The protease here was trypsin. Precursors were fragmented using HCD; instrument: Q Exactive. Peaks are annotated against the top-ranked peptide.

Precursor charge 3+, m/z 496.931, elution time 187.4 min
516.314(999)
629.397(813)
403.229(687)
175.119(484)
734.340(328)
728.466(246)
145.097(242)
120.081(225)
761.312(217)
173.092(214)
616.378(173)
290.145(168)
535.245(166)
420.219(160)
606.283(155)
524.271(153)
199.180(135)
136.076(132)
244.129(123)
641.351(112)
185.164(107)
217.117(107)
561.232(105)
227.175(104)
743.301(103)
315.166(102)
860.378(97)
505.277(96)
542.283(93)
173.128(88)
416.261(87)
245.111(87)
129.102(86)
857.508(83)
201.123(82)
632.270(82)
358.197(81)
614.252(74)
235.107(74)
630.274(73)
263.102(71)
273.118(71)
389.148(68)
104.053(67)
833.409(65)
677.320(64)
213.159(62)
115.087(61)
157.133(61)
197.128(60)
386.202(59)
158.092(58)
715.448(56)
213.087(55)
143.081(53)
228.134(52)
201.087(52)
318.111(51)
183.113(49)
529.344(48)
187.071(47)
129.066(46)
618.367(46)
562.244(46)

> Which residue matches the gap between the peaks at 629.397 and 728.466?
A difference of 99.069 is observed; it matches valine (V), residue mass 99.068.

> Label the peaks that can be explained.
175.119 = y1 +R | 290.145 = y2 +D | 403.229 = y3 +L | 516.314 = y4 +L | 629.397 = y5 +L | 728.466 = y6 +V | 857.508 = y7 +E | 173.092 = b2 +TA | 244.129 = b3 +A | 315.166 = b4 +A | 561.232 = b6 +MD | 632.270 = b7 +A | 761.312 = b8 +E | 860.378 = b9 +V | 158.092 = y1-NH3 | 273.118 = y2-NH3 | 386.202 = y3-NH3 | 743.301 = b8-H2O | 145.097 = a2 | 115.087 = int(AA-CO) | 143.081 = int(AA) | 185.164 = int(VL-CO) | 187.071 = int(DA) | 199.180 = int(LL-CO) | 201.087 = int(AE) | 213.159 = int(VL) | 227.175 = int(LL) | 318.111 = int(AMD) | 389.148 = int(AAMD) | 104.053 = immonium M

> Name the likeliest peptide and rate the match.
TAAAMDAEVLLLDR
Confidence: 0.99

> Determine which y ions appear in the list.
y1, y2, y3, y4, y5, y6 and y7.

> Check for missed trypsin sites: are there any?
None.

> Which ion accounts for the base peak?
Ion: y4. m/z: 516.314. Corresponds to the last 4 residues (LLDR), charge 1+.

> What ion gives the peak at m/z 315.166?
That's b4 at m/z 315.166, in other words the first 4 residues (TAAA), charge 1+.